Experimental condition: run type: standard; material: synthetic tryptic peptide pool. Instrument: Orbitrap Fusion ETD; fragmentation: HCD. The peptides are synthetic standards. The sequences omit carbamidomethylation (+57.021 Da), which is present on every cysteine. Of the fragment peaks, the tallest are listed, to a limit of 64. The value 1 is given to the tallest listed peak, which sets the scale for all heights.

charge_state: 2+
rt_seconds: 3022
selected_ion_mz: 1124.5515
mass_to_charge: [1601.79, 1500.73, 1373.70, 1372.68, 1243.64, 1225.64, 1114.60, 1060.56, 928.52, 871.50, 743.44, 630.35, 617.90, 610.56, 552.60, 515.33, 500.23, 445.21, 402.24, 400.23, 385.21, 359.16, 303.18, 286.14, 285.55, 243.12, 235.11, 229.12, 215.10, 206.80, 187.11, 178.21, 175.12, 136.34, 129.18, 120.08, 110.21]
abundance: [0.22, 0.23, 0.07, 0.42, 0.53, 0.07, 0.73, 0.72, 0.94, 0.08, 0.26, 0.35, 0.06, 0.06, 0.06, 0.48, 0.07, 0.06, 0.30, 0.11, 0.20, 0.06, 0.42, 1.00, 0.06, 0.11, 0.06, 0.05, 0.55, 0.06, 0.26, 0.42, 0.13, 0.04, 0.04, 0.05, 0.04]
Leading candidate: DVAVDFTQEEWGQLDLVQR
ID confidence: 0.99
Modifications: none; Monoisotopic mass: 2247.0808 Da; Explained intensity: 80%; Precursor neutral mass: 2247.088 Da; Order not shown by the fragments: D1-V2
Peak identities: 175.12 is y1 | 303.18 is y2 | 402.24 is y3 | 515.33 is y4 | 630.35 is y5 | 743.44 is y6 | 871.50 is y7 | 928.52 is y8 | 1114.60 is y9 | 1243.64 is y10 | 1372.68 is y11 | 1500.73 is y12 | 1601.79 is y13 | 215.10 is b2 | 286.14 is b3 | 385.21 is b4 | 500.23 is b5 | 1225.64 is y10-H2O | 187.11 is a2 | 229.12 is int LD | 359.16 is int TQE | 120.08 is imm(F) | 1373.70 is y11 iso1